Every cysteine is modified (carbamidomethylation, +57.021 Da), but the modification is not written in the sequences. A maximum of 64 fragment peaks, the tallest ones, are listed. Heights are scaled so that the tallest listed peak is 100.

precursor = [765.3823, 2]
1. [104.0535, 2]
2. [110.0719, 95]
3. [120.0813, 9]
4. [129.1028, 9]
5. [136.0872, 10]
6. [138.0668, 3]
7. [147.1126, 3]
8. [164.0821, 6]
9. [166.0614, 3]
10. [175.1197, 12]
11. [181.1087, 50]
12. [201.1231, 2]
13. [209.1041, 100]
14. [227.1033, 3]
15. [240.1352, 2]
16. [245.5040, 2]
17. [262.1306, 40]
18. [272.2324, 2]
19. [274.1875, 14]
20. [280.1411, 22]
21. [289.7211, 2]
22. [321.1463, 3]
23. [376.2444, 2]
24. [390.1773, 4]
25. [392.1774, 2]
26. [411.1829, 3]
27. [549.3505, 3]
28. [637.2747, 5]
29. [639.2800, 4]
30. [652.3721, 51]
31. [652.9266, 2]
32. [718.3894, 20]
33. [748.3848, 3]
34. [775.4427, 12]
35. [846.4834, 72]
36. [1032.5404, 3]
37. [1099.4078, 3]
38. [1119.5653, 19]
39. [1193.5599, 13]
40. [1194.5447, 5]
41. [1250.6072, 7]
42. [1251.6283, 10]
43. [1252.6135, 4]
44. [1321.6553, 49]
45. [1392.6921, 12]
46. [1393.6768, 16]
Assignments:
147.1126: y1 +K
549.3505: y4 +FVR
775.4427: y6 +PE
846.4834: y7 +A
1032.5404: y9 +AD
1119.5653: y10 +S
1250.6072: y11 +M
1321.6553: y12 +A
1392.6921: y13 +A
209.1041: b2 +HA
280.1411: b3 +A
411.1829: b4 +M
129.1028: y1-H2O
262.1306: b3-H2O
181.1087: a2
227.1033: internal PE
104.0535: imm M
110.0719: imm H
120.0813: imm F
Best hit: HAAMSADAPEFVRK (99%)
Mods: none; Molecular formula: C66H104N20O20S; Calculated monoisotopic mass: 1528.7456 Da; Backbone bonds with an ion: 9 of 13; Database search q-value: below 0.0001; Order taken from the database: A6-D7, P9-E10, F11-R13

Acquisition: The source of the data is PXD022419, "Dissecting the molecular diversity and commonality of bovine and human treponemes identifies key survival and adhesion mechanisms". Conditions of this sample: material: cell pellet. The proteins had been digested by trypsin. The peptides were measured on Q Exactive.